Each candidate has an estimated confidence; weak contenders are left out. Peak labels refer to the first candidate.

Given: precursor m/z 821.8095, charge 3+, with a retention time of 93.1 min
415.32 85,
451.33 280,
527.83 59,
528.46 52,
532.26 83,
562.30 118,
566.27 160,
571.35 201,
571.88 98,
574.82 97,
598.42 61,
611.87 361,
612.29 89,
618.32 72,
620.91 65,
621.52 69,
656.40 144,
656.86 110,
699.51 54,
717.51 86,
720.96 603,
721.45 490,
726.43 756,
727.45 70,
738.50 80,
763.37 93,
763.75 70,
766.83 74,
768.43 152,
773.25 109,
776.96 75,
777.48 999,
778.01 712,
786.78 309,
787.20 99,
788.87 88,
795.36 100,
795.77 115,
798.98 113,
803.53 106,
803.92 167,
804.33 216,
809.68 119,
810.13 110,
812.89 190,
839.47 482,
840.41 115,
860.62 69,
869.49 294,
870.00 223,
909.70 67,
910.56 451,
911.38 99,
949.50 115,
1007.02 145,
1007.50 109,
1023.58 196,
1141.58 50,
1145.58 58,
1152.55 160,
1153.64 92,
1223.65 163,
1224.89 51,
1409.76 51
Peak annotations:
m/z 451.33: y_1 +K[+304.2071]
m/z 566.27: y_2 +D
m/z 726.43: y_3 +C[+57.0215]
m/z 839.47: y_4 +I
m/z 910.56: y_5 +A
m/z 1023.58: y_6 +L
m/z 1152.55: y_7 +E
m/z 1223.65: y_8 +A
m/z 612.29: y_8++
m/z 1409.76: y_10 +SV
m/z 618.32: b_3 +[+304.2071]-TVL
m/z 717.51: b_4 +V
m/z 527.83: b_7++ +VTH
m/z 1141.58: b_8 +S
m/z 571.35: b_8++
m/z 620.91: b_9++ +V
m/z 656.40: b_10++ +A
m/z 720.96: b_11++ +E
m/z 777.48: b_12++ +L
m/z 812.89: b_13++ +A
m/z 869.49: b_14++ +I
m/z 949.50: b_15++ +C[+57.0215]
m/z 1007.02: b_16++ +D
m/z 699.51: b_4-H2O
m/z 562.30: b_8-H2O++
m/z 768.43: b_12-H2O++
m/z 860.62: b_14-H2O++
m/z 727.45: y_3 M+1
m/z 840.41: y_4 M+1
m/z 911.38: y_5 M+1
m/z 1153.64: y_7 M+1
Match: [+304.2071]-TVLVVTHSVAELAIC[+57.0215]DK[+304.2071] (0.65); alternatively [+304.2071]-TVLVVTHSVAELALC[+57.0215]DK[+304.2071] (0.30)
The I/L forms fit the peaks equally well.

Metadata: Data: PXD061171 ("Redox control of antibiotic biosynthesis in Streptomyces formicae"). The material is from Streptomyces formicae. The sample: material: whole-cell biomass; medium: SFM agar; time: 5 days growth. The peptides come from proteins digested with trypsin. Instrument used: Orbitrap Eclipse. Fragmentation used: CID. Fragment m/z values are accurate only to about 0.5.